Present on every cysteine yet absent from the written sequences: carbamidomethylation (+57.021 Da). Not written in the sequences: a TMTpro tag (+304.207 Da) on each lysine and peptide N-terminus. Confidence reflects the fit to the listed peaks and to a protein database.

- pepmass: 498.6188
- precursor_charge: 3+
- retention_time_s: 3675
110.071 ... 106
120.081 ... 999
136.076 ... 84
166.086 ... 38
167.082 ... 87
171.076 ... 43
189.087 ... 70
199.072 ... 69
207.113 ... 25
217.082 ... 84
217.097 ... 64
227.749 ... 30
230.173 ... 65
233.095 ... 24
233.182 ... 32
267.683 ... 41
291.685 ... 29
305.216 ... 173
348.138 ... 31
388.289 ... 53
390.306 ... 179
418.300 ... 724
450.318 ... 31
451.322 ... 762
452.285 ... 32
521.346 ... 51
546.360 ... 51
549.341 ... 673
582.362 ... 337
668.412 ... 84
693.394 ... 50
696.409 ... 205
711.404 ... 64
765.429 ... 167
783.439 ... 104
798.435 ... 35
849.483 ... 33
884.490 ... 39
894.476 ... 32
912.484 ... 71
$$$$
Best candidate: IMFSEMK (almost certain, 99%)
Modified residues: only the fixed ones; Chemical formula: C55[13C]14H114N10[15N]4O17S2; Monoisotopic mass: 1492.8279 Da; Mass error: +4.5 ppm; Share of listed intensity explained: 85%; Bonds covered: 6 of 6
Explained peaks: 120.08 [immonium F]; 189.09 [internal SE-CO]; 199.07 [internal SE-H2O]; 217.08 [internal SE]; 291.69 [y2++]; 305.22 [whole tag]; 390.31 [a1]; 418.30 [b1]; 451.32 [y1]; 521.35 [a2]; 549.34 [b2]; 582.36 [y2]; 668.41 [a3]; 693.39 [y3-H2O]; 696.41 [b3]; 711.40 [y3]; 765.43 [b4-H2O]; 783.44 [b4]; 798.44 [y4]; 884.49 [a5]; 894.48 [b5-H2O]; 912.48 [b5]

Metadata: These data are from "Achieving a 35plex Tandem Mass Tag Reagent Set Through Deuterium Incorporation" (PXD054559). Organism(s): Homo sapiens. Conditions of this sample: material: cells. For digestion, trypsin was used. Which fragmentation method? HCD.